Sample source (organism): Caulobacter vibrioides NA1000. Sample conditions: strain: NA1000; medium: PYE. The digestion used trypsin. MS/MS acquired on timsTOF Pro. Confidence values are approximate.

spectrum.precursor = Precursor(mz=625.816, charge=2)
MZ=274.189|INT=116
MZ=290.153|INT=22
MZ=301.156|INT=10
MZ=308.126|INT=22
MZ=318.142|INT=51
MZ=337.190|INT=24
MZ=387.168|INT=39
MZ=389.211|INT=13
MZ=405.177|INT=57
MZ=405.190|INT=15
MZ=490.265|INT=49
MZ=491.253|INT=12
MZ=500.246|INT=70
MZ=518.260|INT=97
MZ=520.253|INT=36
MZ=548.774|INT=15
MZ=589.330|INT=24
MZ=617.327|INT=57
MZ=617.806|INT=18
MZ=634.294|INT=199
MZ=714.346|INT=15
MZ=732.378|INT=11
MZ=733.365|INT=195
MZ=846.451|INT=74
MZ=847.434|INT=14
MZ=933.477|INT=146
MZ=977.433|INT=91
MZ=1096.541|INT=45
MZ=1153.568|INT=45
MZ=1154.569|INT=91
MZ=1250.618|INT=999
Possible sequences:
1. PGYSLVNMDVR: 0.99
PTMs: none
Formula: C54H87N15O17S
Monoisotopic mass: 1249.6125 Da
Matched intensity: 93%
Backbone bonds with an ion: 9 of 10
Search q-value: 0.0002
Measured neutral mass: 1249.617 Da
Residues the ladder does not order: V10-R11
Fragment annotation:
MZ=274.189|INT=116 [y2]
MZ=290.153|INT=22 [a3]
MZ=301.156|INT=10 [unknown]
MZ=308.126|INT=22 [internal-GYS]
MZ=318.142|INT=51 [b3]
MZ=337.190|INT=24 [unknown]
MZ=387.168|INT=39 [b4-H2O]
MZ=389.211|INT=13 [y3]
MZ=405.177|INT=57 [b4]
MZ=405.190|INT=15 [unknown]
MZ=490.265|INT=49 [a5]
MZ=491.253|INT=12 [unknown]
MZ=500.246|INT=70 [b5-H2O]
MZ=518.260|INT=97 [b5]
MZ=520.253|INT=36 [y4]
MZ=548.774|INT=15 [y9++]
MZ=589.330|INT=24 [a6]
MZ=617.327|INT=57 [b6]
MZ=617.806|INT=18 [unknown]
MZ=634.294|INT=199 [y5]
MZ=714.346|INT=15 [b7-NH3]
MZ=732.378|INT=11 [unknown]
MZ=733.365|INT=195 [y6]
MZ=846.451|INT=74 [y7]
MZ=847.434|INT=14 [unknown]
MZ=933.477|INT=146 [y8]
MZ=977.433|INT=91 [b9]
MZ=1096.541|INT=45 [y9]
MZ=1153.568|INT=45 [y10]
MZ=1154.569|INT=91 [unknown]
MZ=1250.618|INT=999 [prec]